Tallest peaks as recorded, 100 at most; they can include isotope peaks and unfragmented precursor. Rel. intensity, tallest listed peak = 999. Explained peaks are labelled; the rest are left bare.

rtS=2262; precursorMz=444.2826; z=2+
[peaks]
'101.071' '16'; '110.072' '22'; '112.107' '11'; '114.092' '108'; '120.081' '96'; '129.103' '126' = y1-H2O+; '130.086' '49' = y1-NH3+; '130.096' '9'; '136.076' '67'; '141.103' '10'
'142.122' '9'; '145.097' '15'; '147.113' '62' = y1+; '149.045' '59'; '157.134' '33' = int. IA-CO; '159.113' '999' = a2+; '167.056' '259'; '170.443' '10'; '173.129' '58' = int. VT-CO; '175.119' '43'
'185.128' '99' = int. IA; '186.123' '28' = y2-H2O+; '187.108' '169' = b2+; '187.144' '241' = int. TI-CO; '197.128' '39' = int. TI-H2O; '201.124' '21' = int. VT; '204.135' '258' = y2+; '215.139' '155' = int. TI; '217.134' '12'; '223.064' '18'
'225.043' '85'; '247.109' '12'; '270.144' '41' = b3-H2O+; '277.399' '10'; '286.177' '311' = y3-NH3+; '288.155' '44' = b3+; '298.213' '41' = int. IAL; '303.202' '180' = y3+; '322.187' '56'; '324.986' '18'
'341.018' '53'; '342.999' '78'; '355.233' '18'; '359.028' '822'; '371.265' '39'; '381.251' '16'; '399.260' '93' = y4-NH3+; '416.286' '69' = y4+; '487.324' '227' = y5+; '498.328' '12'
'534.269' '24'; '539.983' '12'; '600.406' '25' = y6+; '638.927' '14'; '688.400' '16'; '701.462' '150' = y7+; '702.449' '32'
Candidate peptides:
  SVTIALVGK (0.99)
Molecular formula: C40H74N10O12
Precursor mass error: +2.1 ppm
Bond coverage: 7 of 8
Protein: CTP synthase (pyrG, S5ZJN6)
Residues the ladder does not order: S1-V2

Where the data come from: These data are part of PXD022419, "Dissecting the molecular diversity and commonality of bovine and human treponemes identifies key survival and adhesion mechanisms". The sample: organism: Treponema pedis; material: cell pellet. Peptides were generated by digestion with trypsin. Data were collected on Q Exactive.